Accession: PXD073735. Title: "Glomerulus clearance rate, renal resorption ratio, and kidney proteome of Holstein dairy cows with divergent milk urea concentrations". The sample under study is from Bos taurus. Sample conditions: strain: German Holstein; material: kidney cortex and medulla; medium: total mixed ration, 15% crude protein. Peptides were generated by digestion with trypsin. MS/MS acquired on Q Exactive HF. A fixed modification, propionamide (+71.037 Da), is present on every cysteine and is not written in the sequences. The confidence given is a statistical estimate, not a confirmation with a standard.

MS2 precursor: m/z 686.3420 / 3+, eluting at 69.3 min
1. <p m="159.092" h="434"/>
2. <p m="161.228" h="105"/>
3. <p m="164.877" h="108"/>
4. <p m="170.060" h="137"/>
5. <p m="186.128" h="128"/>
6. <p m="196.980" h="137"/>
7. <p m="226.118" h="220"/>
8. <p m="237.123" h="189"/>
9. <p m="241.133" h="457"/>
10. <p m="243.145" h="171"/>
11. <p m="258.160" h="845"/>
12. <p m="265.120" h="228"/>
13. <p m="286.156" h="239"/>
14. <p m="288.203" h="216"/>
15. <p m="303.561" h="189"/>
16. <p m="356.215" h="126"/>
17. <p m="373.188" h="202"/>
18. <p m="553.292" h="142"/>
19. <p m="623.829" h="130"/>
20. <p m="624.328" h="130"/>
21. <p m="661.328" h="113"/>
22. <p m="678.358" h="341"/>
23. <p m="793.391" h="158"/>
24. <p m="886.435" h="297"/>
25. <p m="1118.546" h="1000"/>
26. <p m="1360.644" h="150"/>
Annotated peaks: y2 at 288.203, y5 at 678.358, y6 at 793.391, y9 at 1118.546, y10^2 at 623.829, y14^2 at 886.435, b2 at 286.156, y5-NH3 at 661.328, a2 at 258.160, TY-CO internal at 237.123, NK internal at 243.145, TY internal at 265.120, imm(W) at 159.092, y10^2+i at 624.328
Peptide matches:
1. WVTYFNKPDIDAW(kyn)ELR 40%
2. something else 60%